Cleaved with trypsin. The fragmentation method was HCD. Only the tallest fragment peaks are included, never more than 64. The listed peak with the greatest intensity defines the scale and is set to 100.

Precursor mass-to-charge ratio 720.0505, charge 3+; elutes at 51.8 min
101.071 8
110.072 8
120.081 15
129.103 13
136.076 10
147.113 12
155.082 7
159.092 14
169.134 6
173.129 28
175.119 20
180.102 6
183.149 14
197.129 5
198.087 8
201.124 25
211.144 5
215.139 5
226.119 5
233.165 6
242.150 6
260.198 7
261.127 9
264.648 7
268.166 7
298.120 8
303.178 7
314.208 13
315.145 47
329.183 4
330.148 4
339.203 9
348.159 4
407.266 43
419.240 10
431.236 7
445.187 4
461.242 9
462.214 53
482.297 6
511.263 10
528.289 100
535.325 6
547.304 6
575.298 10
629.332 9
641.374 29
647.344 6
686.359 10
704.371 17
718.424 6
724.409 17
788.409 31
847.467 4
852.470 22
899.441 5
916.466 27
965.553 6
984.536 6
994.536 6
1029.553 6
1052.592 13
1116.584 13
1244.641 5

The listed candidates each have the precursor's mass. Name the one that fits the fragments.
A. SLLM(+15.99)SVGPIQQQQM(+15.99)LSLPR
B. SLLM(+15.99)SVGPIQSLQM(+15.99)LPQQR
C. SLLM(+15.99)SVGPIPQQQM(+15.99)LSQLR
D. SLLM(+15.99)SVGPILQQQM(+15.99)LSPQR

Answer: B

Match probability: 99%
Peak identities:
y1 175.119
y2 303.178
y3 431.236
y4 528.289
y4^2+ 264.648
y5 641.374
y6 788.409
y7 916.466
y8 1029.553
y9 1116.584
y10 1244.641
b2 201.124
b3 314.208
b4 461.242
b6 647.344
b7 704.371
y4-NH3 511.263
y6-CH4SO 724.409
y7-CH4SO 852.470
y7-NH3 899.441
y8-CH4SO 965.553
y9-CH4SO 1052.592
b6-H2O 629.332
b7-H2O 686.359
a2 173.129
GP internal 155.082
PI-CO internal 183.149
PI internal 211.144
PQ internal 226.119
IQ internal 242.150
LM(+15.99) internal 261.127
GPI internal 268.166
IQS internal 329.183
LM(+15.99)S-H2O internal 330.148
PIQ internal 339.203
LM(+15.99)S internal 348.159
imm(Q) 101.071